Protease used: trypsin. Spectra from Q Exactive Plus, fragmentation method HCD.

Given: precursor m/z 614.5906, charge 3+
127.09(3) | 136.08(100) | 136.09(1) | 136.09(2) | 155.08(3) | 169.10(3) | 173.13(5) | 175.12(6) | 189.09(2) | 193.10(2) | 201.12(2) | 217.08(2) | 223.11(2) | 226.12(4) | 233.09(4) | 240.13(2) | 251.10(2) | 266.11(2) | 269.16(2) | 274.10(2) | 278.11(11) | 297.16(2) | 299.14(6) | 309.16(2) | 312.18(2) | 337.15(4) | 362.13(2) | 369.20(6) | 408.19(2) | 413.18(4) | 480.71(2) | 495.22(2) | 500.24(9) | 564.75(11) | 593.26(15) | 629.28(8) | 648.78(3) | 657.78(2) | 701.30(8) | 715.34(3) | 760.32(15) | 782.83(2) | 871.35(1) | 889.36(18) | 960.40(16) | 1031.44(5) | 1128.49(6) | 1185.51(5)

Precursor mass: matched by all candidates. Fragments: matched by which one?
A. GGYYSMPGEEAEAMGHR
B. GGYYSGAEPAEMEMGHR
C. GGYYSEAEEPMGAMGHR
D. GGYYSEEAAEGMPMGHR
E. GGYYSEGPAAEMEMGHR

Option E, GGYYSEGPAAEMEMGHR. b and y ions that find a matching peak: 8 for A, 13 for B, 10 for C, 10 for D and 18 for E.

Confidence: very strong
Ions assigned: 127.09 internal-GP-CO, 136.08 Y immonium, 155.08 internal-GP, 169.10 internal-PA, 175.12 y1, 189.09 internal-SE-CO, 217.08 internal-SE, 223.11 internal-YS-CO, 226.12 internal-GPA, 233.09 internal-YS-H2O, 240.13 internal-PAA, 251.10 internal-YS, 274.10 internal-SEG, 278.11 b3, 297.16 internal-GPAA, 312.18 y2, 369.20 y3, 480.71 y8^2, 500.24 y4, 564.75 y10^2, 593.26 y11^2, 629.28 y5, 648.78 y12-H2O^2, 657.78 y12^2, 701.30 y13^2, 760.32 y6, 782.83 y14^2, 871.35 y7-H2O, 889.36 y7, 960.40 y8, 1031.44 y9, 1128.49 y10, 1185.51 y11